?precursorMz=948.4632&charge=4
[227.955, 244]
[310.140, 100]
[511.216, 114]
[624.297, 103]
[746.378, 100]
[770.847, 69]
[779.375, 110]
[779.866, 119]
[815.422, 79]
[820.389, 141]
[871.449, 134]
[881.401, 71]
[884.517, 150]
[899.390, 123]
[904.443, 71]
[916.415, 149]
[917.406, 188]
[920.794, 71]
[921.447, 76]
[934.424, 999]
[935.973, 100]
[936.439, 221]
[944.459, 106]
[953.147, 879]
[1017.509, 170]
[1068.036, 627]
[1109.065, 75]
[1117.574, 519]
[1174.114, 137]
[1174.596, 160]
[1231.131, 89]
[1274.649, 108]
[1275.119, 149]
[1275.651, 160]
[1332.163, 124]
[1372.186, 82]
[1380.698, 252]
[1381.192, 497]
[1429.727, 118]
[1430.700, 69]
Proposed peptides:
#1 GSSGGKTTSGNPPDSNLVTYELHSRPEQDKFSQAAK (prob. 90%)
Modifications: none | Share of listed intensity explained: 74% | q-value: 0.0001 | Source protein: Dynactin subunit 2 (Dctn2, A0AAX6RJY0) | Taxon: Heterocephalus glaber | Stretches of unproven order: G1-G10, L22-H23, S24-K36
Interpreted peaks: 310.140 is internal PPD, 511.216 is internal PPDSN, 746.378 is y13 2+, 770.847 is b17-NH3 2+, 779.375 is b17 2+, 820.389 is b10, 871.449 is y15 2+, 916.415 is b11-H2O, 917.406 is b11-NH3, 920.794 is y24 3+, 934.424 is b11, 935.973 is y16 2+, 953.147 is y25 3+, 1017.509 is y17 2+, 1068.036 is y18 2+, 1109.065 is y19-NH3 2+, 1117.574 is y19 2+, 1174.114 is y20 2+, 1231.131 is y21 2+, 1274.649 is y22 2+, 1332.163 is y23 2+, 1372.186 is y24-NH3 2+, 1380.698 is y24 2+, 1381.192 is y24 2+ M+1

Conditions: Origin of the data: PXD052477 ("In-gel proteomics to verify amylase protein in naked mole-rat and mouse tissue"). The study's record names Mus musculus and Heterocephalus glaber. Sample details: extract: in-gel tryptic digest. The proteins underwent trypsin digestion. The fragmentation method was HCD, and the measurements were made on Orbitrap Exploris 480.